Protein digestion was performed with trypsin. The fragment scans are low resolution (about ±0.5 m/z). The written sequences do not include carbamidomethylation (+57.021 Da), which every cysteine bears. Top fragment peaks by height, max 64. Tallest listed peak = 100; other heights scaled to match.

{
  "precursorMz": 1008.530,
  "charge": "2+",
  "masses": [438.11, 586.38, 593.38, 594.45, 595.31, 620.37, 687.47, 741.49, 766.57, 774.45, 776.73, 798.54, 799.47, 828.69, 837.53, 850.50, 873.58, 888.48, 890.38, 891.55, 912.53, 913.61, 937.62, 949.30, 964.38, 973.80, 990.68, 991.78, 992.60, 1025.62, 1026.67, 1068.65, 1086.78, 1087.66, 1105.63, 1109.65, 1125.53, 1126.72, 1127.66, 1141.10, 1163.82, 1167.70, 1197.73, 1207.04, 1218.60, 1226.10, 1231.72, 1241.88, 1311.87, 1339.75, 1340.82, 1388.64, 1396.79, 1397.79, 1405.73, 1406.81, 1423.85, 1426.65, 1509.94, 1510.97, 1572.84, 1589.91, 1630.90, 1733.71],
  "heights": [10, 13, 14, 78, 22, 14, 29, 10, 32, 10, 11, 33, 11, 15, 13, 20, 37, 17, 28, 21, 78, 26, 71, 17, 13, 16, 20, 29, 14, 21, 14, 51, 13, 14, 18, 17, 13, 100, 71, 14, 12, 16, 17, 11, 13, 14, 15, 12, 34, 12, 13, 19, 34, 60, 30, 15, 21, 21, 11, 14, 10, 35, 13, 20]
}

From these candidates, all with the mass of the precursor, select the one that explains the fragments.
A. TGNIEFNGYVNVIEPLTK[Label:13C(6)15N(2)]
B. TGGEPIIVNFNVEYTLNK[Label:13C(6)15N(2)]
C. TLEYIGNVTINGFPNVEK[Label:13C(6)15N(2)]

Candidate C, TLEYIGNVTINGFPNVEK[Label:13C(6)15N(2)]. Matched b and y ions per candidate: 4 for A, 1 for B and 14 for C.

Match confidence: 0.99
Matched peaks: 594.45 is y5, 741.49 is y6 +F, 798.54 is y7 +G, 912.53 is y8 +N, 1025.62 is y9 +I, 1126.72 is y10 +T, 1339.75 is y12 +NV, 1396.79 is y13 +G, 1509.94 is y14 +I, 620.37 is b5, 1218.60 is b11, 1109.65 is y10-NH3, 774.45 is b7-NH3, 873.58 is b8-NH3, 1087.66 is b10-NH3, 1405.73 is b13-NH3, 595.31 is y5 iso1, 799.47 is y7 iso1, 913.61 is y8 iso1, 1026.67 is y9 iso1, 1127.66 is y10 iso1, 1406.81 is b13-NH3 iso1